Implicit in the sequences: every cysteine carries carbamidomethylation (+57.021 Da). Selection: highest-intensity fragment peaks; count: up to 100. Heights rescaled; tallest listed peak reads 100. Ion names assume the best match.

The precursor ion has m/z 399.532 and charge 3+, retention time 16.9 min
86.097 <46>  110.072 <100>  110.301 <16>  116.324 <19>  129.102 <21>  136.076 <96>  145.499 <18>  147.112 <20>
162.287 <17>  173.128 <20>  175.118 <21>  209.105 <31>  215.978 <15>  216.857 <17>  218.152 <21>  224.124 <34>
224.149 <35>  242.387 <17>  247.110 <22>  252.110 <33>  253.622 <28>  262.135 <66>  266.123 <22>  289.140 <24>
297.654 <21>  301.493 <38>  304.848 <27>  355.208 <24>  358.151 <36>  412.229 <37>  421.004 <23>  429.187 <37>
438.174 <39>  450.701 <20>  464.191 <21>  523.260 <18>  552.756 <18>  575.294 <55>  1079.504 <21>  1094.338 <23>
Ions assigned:
- immonium L/I, 86.097
- immonium H, 110.072
- y1-H2O, 129.102
- immonium Y, 136.076
- y1, 147.112
- y2, 218.152
- internal GHA, 266.123
- y3, 355.208
- internal YGH, 358.151
- y4, 412.229
- internal AYGH, 429.187
- b4, 438.174
- y5, 575.294
Hits: {"GEHNLAYGHAK": 0.99}
Mods: none
Molecular formula: C52H77N17O16
Calculated monoisotopic mass: 1195.5734 Da
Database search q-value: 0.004
Protein: DUF4287 domain-containing protein (OGH68_14180, A0ABY6I9V4)
Organism: Streptomyces peucetius
Measured neutral mass: 1195.574 Da

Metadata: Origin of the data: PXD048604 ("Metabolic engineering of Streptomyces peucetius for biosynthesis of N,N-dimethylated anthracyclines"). Species of origin: Streptomyces peucetius subsp. caesius. Digestion: trypsin. The fragmentation method was HCD, and the measurements were made on Q Exactive HF.